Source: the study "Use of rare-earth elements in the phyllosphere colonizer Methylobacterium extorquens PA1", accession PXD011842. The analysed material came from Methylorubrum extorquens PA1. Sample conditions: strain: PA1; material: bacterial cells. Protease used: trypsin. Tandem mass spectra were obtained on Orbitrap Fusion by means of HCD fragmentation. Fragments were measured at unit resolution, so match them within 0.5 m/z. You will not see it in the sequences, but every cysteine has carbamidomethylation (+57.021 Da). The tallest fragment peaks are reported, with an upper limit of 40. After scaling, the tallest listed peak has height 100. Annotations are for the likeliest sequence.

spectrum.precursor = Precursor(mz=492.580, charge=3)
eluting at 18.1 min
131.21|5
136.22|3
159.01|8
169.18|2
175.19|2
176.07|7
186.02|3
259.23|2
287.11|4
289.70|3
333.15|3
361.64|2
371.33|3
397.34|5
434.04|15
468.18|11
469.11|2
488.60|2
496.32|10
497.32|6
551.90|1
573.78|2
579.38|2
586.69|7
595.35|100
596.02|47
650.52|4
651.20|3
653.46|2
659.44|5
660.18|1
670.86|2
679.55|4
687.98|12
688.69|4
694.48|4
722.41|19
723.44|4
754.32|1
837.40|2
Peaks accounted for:
y1 +R 175.19
y3 +GT 333.15
y4 +Y 496.32
y6 +PE 722.41
y6^2 361.64
y7 +D 837.40
y10^2 +PVR 595.35
y11^2 +Q 659.44
y12^2 +G 687.98
b2 +TG 159.01
b3 +Q 287.11
b7 754.32
y11-H2O^3 434.04
y6 13C 723.44
Likeliest peptide: TGQPVRDPEYGTR, 99%
Modified residues: none
Bonds covered: 8 of 12
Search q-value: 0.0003
Neutral mass: 1474.718 Da
Order not shown by the fragments: P4-R6, P8-E9, G11-T12